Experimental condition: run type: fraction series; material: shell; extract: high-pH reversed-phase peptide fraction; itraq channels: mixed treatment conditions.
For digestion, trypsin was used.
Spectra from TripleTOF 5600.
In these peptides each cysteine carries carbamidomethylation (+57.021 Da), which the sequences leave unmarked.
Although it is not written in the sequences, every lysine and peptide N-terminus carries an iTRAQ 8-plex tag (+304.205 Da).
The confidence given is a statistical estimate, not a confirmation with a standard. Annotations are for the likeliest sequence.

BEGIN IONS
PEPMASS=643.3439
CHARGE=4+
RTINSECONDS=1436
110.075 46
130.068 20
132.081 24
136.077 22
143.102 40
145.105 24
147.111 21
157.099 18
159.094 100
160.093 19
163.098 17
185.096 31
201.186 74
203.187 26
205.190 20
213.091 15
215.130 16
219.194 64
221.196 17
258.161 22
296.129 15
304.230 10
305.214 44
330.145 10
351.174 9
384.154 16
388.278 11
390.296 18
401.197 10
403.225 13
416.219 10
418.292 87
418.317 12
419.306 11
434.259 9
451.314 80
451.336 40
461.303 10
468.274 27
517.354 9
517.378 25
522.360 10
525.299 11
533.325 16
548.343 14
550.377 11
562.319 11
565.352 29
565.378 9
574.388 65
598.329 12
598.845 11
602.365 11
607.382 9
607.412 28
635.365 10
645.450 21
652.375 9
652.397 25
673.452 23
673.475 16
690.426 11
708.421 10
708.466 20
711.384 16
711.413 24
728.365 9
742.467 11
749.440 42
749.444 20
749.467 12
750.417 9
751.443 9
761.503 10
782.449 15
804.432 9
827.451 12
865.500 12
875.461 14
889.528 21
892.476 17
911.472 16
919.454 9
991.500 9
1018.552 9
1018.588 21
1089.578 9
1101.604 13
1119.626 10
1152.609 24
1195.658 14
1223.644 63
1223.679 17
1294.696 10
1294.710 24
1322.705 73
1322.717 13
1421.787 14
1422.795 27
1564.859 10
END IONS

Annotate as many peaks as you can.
{"451.314": "y1", "565.352": "y2", "652.397": "y3", "749.444": "y4", "468.274": "b1", "525.299": "b2", "1152.609": "b7", "1223.644": "b8", "1322.717": "b9", "1421.787": "b10", "711.384": "b10^2", "804.432": "b11^2", "911.472": "b13^2", "548.343": "y2-NH3", "635.365": "y3-NH3", "1564.859": "y11-NH3", "875.461": "b5-NH3", "1294.710": "a9", "136.077": "imm(Y)", "159.094": "imm(W)", "305.214": "intact tag"}

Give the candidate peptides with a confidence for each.
YGPNRPYAVVWVDPSNK (0.99)

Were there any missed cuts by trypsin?
None.